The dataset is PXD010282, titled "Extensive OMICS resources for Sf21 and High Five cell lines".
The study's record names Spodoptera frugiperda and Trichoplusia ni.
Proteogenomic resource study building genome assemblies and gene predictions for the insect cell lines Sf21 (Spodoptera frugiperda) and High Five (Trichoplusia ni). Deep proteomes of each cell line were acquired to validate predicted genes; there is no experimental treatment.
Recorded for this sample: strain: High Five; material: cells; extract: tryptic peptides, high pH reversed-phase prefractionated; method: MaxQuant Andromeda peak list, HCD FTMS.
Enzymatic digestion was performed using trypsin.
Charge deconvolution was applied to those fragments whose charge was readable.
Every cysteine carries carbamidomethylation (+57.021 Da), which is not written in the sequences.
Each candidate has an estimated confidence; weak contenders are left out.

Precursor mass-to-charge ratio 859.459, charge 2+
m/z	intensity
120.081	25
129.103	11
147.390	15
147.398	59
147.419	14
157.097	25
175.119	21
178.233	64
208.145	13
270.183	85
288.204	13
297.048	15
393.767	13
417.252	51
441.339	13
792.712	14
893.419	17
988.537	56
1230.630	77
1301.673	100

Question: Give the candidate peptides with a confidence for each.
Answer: (carb)-LLFANQTEEDILLR (confidence 90%)

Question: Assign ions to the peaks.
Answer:
120.08  imm F
129.10  a1
157.10  b1
175.12  y1
270.18  b2
288.20  y2
417.25  b3
988.54  y8
1230.63  y10
1301.67  y11

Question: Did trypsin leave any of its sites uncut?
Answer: None were missed.

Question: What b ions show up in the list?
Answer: b1, b2 and b3.

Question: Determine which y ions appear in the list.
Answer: y1, y2, y8, y10 and y11.

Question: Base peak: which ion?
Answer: The m/z 1301.673 peak is y11, meaning the last 11 residues (ANQTEEDILLR), charge 1+.